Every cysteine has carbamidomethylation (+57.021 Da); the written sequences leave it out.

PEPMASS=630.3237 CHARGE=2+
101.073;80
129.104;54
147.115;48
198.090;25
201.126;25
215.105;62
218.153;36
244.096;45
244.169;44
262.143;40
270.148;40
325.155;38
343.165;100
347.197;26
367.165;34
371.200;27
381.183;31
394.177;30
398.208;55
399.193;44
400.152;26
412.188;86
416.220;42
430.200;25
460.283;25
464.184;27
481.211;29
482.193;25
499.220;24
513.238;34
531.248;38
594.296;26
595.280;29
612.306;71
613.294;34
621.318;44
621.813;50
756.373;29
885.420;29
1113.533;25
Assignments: y1 +K = 147.115; y2 +D = 262.143; b6 = 756.373; b7 +E = 885.420; b9 +LD = 1113.533; y1-H2O = 129.104; a1 = 101.073; p-H2O++ = 621.318; p-NH3++ = 621.813
Candidate sequences: {"QRNEIDELDK": "90%"}
Error: +13.9 ppm
Share of listed intensity explained: 25%
Bonds covered: 4 of 9
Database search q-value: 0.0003
Observed mass: 1258.633 Da
Order not fixed by the main ion series: Q1-D6

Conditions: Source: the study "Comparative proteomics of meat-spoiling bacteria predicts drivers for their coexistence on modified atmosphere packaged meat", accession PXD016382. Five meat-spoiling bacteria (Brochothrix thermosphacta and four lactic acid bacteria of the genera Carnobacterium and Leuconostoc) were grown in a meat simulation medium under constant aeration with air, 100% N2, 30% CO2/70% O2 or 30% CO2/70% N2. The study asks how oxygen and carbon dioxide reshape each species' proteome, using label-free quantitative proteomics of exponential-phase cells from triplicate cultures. Cells lysed in 8 M urea by bead beating, reduced (DTT), alkylated (chloroacetamide), trypsin digested, desalted; nanoLC C18 50 min gradient on Q Exactive HF-X, DDA, HCD, positive mode, label-free quantification. Recorded for this sample: material: bacterial cells; medium: meat simulation medium; time: exponential growth phase. Peptides were produced with trypsin as the protease. MS/MS on Q Exactive HF-X, fragmentation by HCD.